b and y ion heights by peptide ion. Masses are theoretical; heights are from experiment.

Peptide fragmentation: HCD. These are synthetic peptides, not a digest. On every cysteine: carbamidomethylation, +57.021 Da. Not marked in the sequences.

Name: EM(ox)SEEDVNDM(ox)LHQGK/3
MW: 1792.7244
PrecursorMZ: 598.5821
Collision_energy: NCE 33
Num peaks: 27
147.113 19 y1
204.134 85 y2
235.130 4 y4^2
277.085 37 b2
291.672 2 y5^2
332.193 88 y3
364.117 10 b3
365.189 12 y6^2
422.703 21 y7^2
469.252 100 y4
479.724 51 y8^2
493.160 6 b4
529.258 47 y9^2
582.336 49 y5
586.772 45 y10^2
622.202 5 b5
651.293 52 y11^2
715.814 12 y12^2
729.371 37 y6
737.229 12 b6
759.330 45 y13^2
836.298 3 b7
844.398 51 y7
958.441 89 y8
1057.510 17 y9
1172.536 17 y10
1301.579 10 y11

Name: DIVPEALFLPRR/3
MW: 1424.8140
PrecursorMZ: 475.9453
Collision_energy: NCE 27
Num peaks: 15
175.119 2 y1
214.640 1 y3^2
229.118 20 b2
328.187 3 b3
344.716 1 y5^2
401.258 1 y6^2
428.273 1 y3
436.777 6 y7^2
501.298 3 y8^2
549.825 100 y9^2
599.359 37 y10^2
688.425 1 y5
801.509 1 y6
872.547 1 y7
1001.589 1 y8

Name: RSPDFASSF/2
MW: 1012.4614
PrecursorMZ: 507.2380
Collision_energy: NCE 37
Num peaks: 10
166.086 84 y1
244.140 7 b2
253.118 46 y2
337.666 2 b6^2
340.150 1 y3
456.220 100 b4
603.289 71 b5
674.326 43 b6
761.358 25 b7
848.390 12 b8